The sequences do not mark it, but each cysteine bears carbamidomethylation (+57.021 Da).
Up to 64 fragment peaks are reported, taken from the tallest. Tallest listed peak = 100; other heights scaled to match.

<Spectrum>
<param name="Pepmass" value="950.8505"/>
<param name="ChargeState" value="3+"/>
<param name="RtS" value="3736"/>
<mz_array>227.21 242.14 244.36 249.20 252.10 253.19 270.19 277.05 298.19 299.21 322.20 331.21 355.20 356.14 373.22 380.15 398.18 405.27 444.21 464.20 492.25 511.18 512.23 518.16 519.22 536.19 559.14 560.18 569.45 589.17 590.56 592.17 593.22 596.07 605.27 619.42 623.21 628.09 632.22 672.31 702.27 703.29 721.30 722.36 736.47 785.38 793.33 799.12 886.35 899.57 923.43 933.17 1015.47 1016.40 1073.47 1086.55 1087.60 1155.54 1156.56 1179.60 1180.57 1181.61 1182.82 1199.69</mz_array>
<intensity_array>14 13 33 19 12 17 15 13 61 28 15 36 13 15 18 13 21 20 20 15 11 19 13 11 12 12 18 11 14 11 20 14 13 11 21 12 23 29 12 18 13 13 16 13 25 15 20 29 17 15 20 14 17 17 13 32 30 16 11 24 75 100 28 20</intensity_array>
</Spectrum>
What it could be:
1) IAHSTLLGM(+15.99)TNVPATQLAETLIDISPK	almost certain, 99%
Formula: C125H212N32O41S | Calculated monoisotopic mass: 2849.5208 Da | Matched intensity: 38% | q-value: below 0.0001 | Source protein: L-Lysine--8-amino-7-oxononanoate transaminase (bioK, P53555) | Species: Bacillus subtilis | Observed mass: 2849.530 Da
Assignments:
* 244.36 = y2
* 322.20 = b3
* 331.21 = y3
* 444.21 = y4
* 492.25 = b5-H2O
* 559.14 = y5
* 605.27 = b6-H2O
* 623.21 = b6
* 672.31 = y6
* 736.47 = b7
* 785.38 = y7
* 793.33 = b8
* 799.12 = y15^2+
* 886.35 = y8
* 1015.47 = y9
* 1086.55 = y10
* 1155.54 = b11
* 1156.56 = b11 isotope
* 1181.61 = y11-H2O
* 1199.69 = y11

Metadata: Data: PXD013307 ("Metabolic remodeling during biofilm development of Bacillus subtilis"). Sample from Bacillus subtilis subsp. subtilis NCIB 3610 = ATCC 6051 = DSM 10. The sample: strain: NCIB 3610; material: pellicle biofilm cells; time: 32 h. Proteins were cut into peptides with trypsin. Fragmentation: HCD. Expect fragment mass errors of up to 0.5 m/z.